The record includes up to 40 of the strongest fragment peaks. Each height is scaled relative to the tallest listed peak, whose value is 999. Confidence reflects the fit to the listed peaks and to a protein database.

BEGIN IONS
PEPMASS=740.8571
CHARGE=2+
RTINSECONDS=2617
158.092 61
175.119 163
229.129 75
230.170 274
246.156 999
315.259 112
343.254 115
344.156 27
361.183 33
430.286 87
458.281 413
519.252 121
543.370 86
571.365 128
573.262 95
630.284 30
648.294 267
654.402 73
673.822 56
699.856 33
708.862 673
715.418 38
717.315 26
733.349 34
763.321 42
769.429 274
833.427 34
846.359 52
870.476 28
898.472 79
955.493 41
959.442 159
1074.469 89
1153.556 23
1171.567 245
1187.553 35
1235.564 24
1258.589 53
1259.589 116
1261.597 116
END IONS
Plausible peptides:
1) (tmt)-LDLM(ox)DEGTDAR: probable
Elemental formula: C57[13C]4H102N15[15N]O24S | Precursor mass error: -5.5 ppm | Intensity explained: 88% | Bond coverage: 9 of 10 | Precursor neutral mass: 1479.700 Da | Order not fixed by the main ion series: G7-T8
Fragment matches: 175.119 (y1+); 246.156 (y2+); 361.183 (y3+); 519.252 (y5+); 648.294 (y6+); 763.321 (y7+); 343.254 (b1+); 458.281 (b2+); 571.365 (b3+); 833.427 (b5+); 1235.564 (b9+); 158.092 (y1-NH3+); 229.129 (y2-NH3+); 344.156 (y3-NH3+); 630.284 (y6-H2O+); 846.359 (y8-CH4SO+); 959.442 (y9-CH4SO+); 1074.469 (y10-CH4SO+); 654.402 (b4-CH4SO+); 769.429 (b5-CH4SO+); 898.472 (b6-CH4SO+); 955.493 (b7-CH4SO+); 1171.567 (b9-CH4SO+); 315.259 (a1+); 430.286 (a2+); 543.370 (a3+); 708.862 (precursor-CH4SO++); 230.170 (tag ion)

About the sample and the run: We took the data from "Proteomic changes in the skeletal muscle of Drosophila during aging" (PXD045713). The sample originates from Drosophila melanogaster. Sample conditions: run type: fraction series; strain: w1118; material: thorax (skeletal muscle), male; mixed conditions: age 1 week and 8 weeks; fraction: 7. The digesting enzyme was trypsin. Acquisition details: instrument Orbitrap Fusion, fragmentation HCD.